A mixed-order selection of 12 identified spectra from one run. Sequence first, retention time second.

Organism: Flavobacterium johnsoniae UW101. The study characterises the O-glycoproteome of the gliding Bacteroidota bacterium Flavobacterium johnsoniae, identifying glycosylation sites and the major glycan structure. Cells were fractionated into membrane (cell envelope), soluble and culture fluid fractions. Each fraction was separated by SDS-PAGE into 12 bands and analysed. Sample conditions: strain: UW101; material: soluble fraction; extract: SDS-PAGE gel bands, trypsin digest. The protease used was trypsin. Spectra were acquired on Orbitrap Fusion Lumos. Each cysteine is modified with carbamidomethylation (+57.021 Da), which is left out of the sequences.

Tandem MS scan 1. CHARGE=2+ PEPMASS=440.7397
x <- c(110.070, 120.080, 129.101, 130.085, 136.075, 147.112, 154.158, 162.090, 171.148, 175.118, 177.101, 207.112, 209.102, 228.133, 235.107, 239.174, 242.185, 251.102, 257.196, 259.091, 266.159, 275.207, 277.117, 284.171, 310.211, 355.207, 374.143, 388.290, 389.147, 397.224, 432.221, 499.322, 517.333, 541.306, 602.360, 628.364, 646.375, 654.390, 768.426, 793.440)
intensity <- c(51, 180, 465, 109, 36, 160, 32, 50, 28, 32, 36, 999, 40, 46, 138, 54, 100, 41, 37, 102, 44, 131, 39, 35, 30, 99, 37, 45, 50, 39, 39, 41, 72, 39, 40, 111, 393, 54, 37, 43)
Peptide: SFEELKK [99%]
Fragment ions: F immonium = 120.08, y1-H2O+ = 129.10, y1-NH3+ = 130.09, y1+ = 147.11, a2+ = 207.11, b2+ = 235.11, int(LK) = 242.19, y2-H2O+ = 257.20, int(EE) = 259.09, y2+ = 275.21, int(FE) = 277.12, y3+ = 388.29, y6++ = 397.22, y4-H2O+ = 499.32, y4+ = 517.33, y5-H2O+ = 628.36, y5+ = 646.38, y6+ = 793.44
Eluted at 21.0 min

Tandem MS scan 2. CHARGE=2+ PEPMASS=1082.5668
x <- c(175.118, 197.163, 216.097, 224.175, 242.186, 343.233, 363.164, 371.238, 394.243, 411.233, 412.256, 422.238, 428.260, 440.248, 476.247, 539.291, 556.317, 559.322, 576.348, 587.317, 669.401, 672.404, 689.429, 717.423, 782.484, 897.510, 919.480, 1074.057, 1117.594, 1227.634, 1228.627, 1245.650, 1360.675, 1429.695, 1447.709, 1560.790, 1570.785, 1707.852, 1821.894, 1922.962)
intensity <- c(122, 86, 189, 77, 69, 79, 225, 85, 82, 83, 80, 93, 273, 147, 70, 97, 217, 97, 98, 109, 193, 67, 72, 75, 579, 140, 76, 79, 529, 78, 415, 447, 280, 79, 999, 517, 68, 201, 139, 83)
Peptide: KLTNFLSDQGYDIIQGPVR [99%]
Fragment ions: y1+ = 175.12, int(TN) = 216.10, b2-H2O+ = 224.18, b2+ = 242.19, b3+ = 343.23, int(TNF) = 363.16, y3+ = 371.24, y4-NH3+ = 411.23, int(IIQG) = 412.26, y4+ = 428.26, b4-NH3+ = 440.25, int(LTNF) = 476.25, y5-NH3+ = 539.29, y5+ = 556.32, b5-NH3+ = 587.32, y6+ = 669.40, a6+ = 689.43, b6+ = 717.42, y7+ = 782.48, y8+ = 897.51, b8+ = 919.48, precursor-NH3++ = 1074.06, y10+ = 1117.59, y11-H2O+ = 1227.63, y11-NH3+ = 1228.63, y11+ = 1245.65, y12+ = 1360.68, y13-H2O+ = 1429.70, y13+ = 1447.71, y14+ = 1560.79, y15+ = 1707.85, y16+ = 1821.89, y17+ = 1922.96
Eluted at 37.4 min

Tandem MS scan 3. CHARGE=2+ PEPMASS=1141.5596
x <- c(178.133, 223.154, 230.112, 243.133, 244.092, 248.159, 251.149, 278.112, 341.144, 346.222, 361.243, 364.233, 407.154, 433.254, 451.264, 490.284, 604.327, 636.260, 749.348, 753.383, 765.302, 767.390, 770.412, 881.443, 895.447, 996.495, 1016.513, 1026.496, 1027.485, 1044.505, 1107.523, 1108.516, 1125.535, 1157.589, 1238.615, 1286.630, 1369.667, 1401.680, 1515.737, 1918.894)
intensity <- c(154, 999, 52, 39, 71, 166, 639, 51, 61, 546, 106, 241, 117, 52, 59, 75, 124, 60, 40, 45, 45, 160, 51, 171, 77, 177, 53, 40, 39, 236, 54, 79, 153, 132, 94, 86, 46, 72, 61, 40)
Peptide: HIISTSNQYIETQYNEITK [99%]
Fragment ions: a2+ = 223.15, int(TQ) = 230.11, int(IE) = 243.13, int(NE) = 244.09, y2+ = 248.16, b2+ = 251.15, int(YN) = 278.11, b3-H2O+ = 346.22, y3+ = 361.24, b3+ = 364.23, int(YNE) = 407.15, b4-H2O+ = 433.25, b4+ = 451.26, y4+ = 490.28, y5+ = 604.33, b7+ = 753.38, y6+ = 767.39, b8+ = 881.44, y7+ = 895.45, y8+ = 996.50, a9+ = 1016.51, b9-H2O+ = 1026.50, b9-NH3+ = 1027.49, b9+ = 1044.51, y9-H2O+ = 1107.52, y9-NH3+ = 1108.52, y9+ = 1125.54, b10+ = 1157.59, y10+ = 1238.62, b11+ = 1286.63, b12-H2O+ = 1369.67, y11+ = 1401.68, b13+ = 1515.74, y16+ = 1918.89
Eluted at 31.6 min

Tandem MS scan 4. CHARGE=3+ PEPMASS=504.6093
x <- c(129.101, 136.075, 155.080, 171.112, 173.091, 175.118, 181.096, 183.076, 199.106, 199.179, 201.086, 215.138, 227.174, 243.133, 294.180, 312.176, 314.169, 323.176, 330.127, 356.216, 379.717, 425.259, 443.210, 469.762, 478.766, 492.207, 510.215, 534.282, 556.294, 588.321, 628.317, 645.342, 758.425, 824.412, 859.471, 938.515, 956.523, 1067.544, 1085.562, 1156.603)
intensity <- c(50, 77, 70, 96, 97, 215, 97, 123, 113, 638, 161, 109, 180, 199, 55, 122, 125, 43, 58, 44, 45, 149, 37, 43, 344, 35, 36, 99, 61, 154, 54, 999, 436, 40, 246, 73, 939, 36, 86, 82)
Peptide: ILEAEPTIGYIHR [99%]
Fragment ions: Y immonium = 136.08, int(IG) = 171.11, int(EA-CO) = 173.09, y1+ = 175.12, int(PT-H2O) = 181.10, int(EA-H2O) = 183.08, int(PT) = 199.11, a2+ = 199.18, int(EA) = 201.09, int(TI) = 215.14, b2+ = 227.17, int(LE) = 243.13, y2+ = 312.18, int(LEA) = 314.17, y5++ = 323.18, int(EAE) = 330.13, b3+ = 356.22, y6++ = 379.72, y3+ = 425.26, int(LEAE) = 443.21, y8-H2O++ = 469.76, y8++ = 478.77, y9-H2O++ = 534.28, b5+ = 556.29, y4+ = 588.32, y5-NH3+ = 628.32, y5+ = 645.34, y6+ = 758.43, y7+ = 859.47, y8-H2O+ = 938.52, y8+ = 956.52, y9+ = 1085.56, y10+ = 1156.60
Eluted at 30.9 min

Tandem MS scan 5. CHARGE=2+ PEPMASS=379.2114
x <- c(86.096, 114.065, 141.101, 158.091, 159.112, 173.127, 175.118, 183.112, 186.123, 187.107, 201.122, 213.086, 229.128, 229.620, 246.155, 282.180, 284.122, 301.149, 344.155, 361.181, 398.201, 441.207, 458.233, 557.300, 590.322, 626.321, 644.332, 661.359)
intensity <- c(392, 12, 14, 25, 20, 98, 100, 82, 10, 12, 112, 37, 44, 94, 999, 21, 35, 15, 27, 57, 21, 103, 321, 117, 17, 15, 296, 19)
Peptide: ISVPDAR [99%]
Fragment ions: L/I immonium = 86.10, y1-NH3+ = 158.09, int(SV-CO) = 159.11, a2+ = 173.13, y1+ = 175.12, b2-H2O+ = 183.11, int(SV) = 187.11, b2+ = 201.12, int(PD) = 213.09, y2-NH3+ = 229.13, y4++ = 229.62, y2+ = 246.16, b3-H2O+ = 282.18, int(PDA) = 284.12, y3-NH3+ = 344.16, y3+ = 361.18, y4-NH3+ = 441.21, y4+ = 458.23, y5+ = 557.30, y6-H2O+ = 626.32, y6+ = 644.33
Eluted at 24.3 min

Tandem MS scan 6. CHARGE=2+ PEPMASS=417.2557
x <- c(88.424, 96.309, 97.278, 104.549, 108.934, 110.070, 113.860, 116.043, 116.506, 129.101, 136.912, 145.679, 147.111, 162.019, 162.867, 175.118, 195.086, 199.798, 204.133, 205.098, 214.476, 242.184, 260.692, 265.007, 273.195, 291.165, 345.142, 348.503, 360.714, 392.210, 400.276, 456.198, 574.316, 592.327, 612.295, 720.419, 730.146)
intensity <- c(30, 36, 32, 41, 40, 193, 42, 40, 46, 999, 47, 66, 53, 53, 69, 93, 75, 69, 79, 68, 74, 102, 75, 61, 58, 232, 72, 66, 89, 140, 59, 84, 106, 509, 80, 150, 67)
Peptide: LKSLTSGK [99%]
Fragment ions: y1-H2O+ = 129.10, y1+ = 147.11, y2+ = 204.13, b2+ = 242.18, y3+ = 291.17, y7++ = 360.71, y4+ = 392.21, y6-H2O+ = 574.32, y6+ = 592.33, y7+ = 720.42
Eluted at 18.3 min

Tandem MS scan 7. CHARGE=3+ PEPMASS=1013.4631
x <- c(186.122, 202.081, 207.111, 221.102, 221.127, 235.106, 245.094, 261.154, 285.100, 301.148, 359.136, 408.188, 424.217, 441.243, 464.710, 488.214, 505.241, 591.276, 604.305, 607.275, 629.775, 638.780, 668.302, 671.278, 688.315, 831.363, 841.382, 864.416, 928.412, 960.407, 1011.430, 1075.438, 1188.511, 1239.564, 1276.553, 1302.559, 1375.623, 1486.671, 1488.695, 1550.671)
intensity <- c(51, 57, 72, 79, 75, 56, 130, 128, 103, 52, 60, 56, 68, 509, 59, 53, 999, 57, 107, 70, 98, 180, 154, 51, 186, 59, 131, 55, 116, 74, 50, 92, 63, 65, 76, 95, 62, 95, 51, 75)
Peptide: M[+15.9949]HKEEGLSFSNVITFNLDEYYPM[+15.9949]NK [99%]
Fragment ions: int(SN) = 202.08, int(SF-CO) = 207.11, b2-CH4SO+ = 221.10, int(SF) = 235.11, int(PM[+15.9949]) = 245.09, y2+ = 261.15, b2+ = 285.10, int(SNV) = 301.15, int(PM[+15.9949]N) = 359.14, y3+ = 408.19, y4-CH4SO+ = 441.24, b8++ = 464.71, y4-NH3+ = 488.21, y4+ = 505.24, y5-CH4SO+ = 604.31, b5-CH4SO+ = 607.28, b11-H2O++ = 629.78, b11++ = 638.78, y5+ = 668.30, b5+ = 671.28, b12++ = 688.32, y6+ = 831.36, b7+ = 841.38, b8-CH4SO+ = 864.42, b8+ = 928.41, y7+ = 960.41, y8-CH4SO+ = 1011.43, y8+ = 1075.44, y9+ = 1188.51, b11+ = 1276.55, y10+ = 1302.56, b12+ = 1375.62, y12-CH4SO+ = 1486.67, b13+ = 1488.70, y12+ = 1550.67
Eluted at 39.3 min

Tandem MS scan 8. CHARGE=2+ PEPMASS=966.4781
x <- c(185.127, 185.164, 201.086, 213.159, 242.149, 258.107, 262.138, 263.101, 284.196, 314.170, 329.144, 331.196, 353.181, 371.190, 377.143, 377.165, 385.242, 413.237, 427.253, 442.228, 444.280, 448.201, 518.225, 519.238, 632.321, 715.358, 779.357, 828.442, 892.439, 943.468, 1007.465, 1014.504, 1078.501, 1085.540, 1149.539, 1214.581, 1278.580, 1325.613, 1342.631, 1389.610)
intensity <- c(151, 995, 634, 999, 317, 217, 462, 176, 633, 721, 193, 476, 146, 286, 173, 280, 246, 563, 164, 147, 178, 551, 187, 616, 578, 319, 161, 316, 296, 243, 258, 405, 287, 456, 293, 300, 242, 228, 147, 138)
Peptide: VIAELQEAADLM[+15.9949]LAADDK [99%]
Fragment ions: int(IA) = 185.13, a2+ = 185.16, int(AE) = 201.09, b2+ = 213.16, int(LQ) = 242.15, int(QE) = 258.11, y2+ = 262.14, b3+ = 284.20, int(IAE) = 314.17, int(QEA) = 329.14, int(ELQ-H2O) = 353.18, int(ELQ) = 371.19, y3+ = 377.17, a4+ = 385.24, b4+ = 413.24, int(IAEL) = 427.25, int(AELQ) = 442.23, y4+ = 448.20, y5+ = 519.24, y6+ = 632.32, y7-CH4SO+ = 715.36, y7+ = 779.36, y8-CH4SO+ = 828.44, y8+ = 892.44, y9-CH4SO+ = 943.47, y9+ = 1007.47, y10-CH4SO+ = 1014.50, y10+ = 1078.50, y11-CH4SO+ = 1085.54, y11+ = 1149.54, y12-CH4SO+ = 1214.58, y12+ = 1278.58, y13-NH3+ = 1389.61
Eluted at 39.5 min

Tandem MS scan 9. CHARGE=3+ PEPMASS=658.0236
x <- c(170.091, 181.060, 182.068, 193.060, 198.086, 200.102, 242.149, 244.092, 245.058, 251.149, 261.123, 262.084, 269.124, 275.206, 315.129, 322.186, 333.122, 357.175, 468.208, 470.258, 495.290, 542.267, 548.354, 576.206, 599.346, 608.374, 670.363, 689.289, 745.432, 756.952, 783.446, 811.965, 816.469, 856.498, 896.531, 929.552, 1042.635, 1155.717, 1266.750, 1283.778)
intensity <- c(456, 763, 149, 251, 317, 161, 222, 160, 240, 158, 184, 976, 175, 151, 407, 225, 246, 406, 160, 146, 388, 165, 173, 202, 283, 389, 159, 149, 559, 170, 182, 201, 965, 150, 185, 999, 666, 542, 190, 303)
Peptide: NM[+15.9949]AQDIQLLIAHLGYKK [99%]
Fragment ions: b2-CH4SO+ = 198.09, int(AQ) = 200.10, int(IQ) = 242.15, int(QD) = 244.09, b2-NH3+ = 245.06, int(HL) = 251.15, b2+ = 262.08, b3-CH4SO+ = 269.12, y2+ = 275.21, int(AQD) = 315.13, int(IAH) = 322.19, b3+ = 333.12, int(QDI) = 357.18, int(DIQL) = 470.26, y4+ = 495.29, b5+ = 576.21, y5+ = 608.37, b6+ = 689.29, y6+ = 745.43, y14-NH3++ = 811.97, y7+ = 816.47, y8+ = 929.55, y9+ = 1042.64, y10+ = 1155.72, y11-NH3+ = 1266.75, y11+ = 1283.78
Eluted at 36.4 min

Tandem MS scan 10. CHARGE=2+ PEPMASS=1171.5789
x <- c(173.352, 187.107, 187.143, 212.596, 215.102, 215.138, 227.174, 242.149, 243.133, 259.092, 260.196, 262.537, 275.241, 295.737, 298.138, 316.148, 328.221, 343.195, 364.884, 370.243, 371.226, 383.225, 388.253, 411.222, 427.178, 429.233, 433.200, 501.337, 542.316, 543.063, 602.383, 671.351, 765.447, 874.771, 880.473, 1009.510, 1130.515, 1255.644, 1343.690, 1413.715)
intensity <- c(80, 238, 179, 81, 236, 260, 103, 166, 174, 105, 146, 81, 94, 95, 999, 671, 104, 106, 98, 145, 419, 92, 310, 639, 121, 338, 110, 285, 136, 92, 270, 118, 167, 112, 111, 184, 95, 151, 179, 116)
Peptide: DVTLIEEEASFVEDYTIQLK [99%]
Fragment ions: a2+ = 187.11, int(TL-CO) = 187.14, b2+ = 215.10, int(TL) = 215.14, int(LI) = 227.17, int(IQ) = 242.15, int(IE) = 243.13, int(EE) = 259.09, y2+ = 260.20, b3-H2O+ = 298.14, b3+ = 316.15, int(TLI) = 328.22, int(TIQ) = 343.20, y3-H2O+ = 370.24, y3-NH3+ = 371.23, y3+ = 388.25, b4-H2O+ = 411.22, b4+ = 429.23, y4+ = 501.34, b5+ = 542.32, y5+ = 602.38, b6+ = 671.35, y6+ = 765.45, y7+ = 880.47, y8+ = 1009.51, y10+ = 1255.64, y12+ = 1413.72
Eluted at 52.8 min

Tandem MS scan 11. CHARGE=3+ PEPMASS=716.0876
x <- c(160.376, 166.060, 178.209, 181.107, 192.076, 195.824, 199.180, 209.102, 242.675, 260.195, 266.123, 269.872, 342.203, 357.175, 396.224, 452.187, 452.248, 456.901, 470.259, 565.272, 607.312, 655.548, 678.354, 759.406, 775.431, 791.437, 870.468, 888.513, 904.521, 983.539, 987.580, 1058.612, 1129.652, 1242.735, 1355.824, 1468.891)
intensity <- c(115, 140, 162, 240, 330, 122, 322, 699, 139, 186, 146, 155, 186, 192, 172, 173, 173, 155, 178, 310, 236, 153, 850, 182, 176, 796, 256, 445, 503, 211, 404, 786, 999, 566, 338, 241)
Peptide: AHGADLILLIAAVLTREEIK [99%]
Fragment ions: a2+ = 181.11, b2+ = 209.10, y2+ = 260.20, b3+ = 266.12, int(DLI) = 342.20, int(GADL) = 357.18, b8++ = 396.22, b5+ = 452.19, b6+ = 565.27, b7+ = 678.35, y6+ = 775.43, b8+ = 791.44, y7+ = 888.51, b9+ = 904.52, y8+ = 987.58, y9+ = 1058.61, y10+ = 1129.65, y11+ = 1242.74, y12+ = 1355.82, y13+ = 1468.89
Eluted at 49.3 min

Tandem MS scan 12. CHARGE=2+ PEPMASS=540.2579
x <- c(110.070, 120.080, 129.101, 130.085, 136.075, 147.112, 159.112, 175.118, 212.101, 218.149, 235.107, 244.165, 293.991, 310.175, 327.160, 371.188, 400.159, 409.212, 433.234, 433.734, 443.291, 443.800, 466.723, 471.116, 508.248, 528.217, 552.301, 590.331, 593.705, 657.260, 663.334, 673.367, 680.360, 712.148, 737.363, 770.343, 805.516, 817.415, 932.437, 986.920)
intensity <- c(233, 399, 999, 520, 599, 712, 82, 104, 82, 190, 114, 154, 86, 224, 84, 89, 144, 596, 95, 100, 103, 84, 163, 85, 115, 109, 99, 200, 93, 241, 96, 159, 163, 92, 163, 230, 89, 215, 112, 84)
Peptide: FDHQELYK [99%]
Fragment ions: H immonium = 110.07, F immonium = 120.08, y1-H2O+ = 129.10, y1-NH3+ = 130.09, Y immonium = 136.08, y1+ = 147.11, a2+ = 235.11, y2+ = 310.18, int(QEL) = 371.19, b3+ = 400.16, y6++ = 409.21, y7++ = 466.72, int(HQEL) = 508.25, b4+ = 528.22, y4+ = 552.30, b5+ = 657.26, y5-NH3+ = 663.33, y5+ = 680.36, b6+ = 770.34, y6+ = 817.42, y7+ = 932.44
Eluted at 22.7 min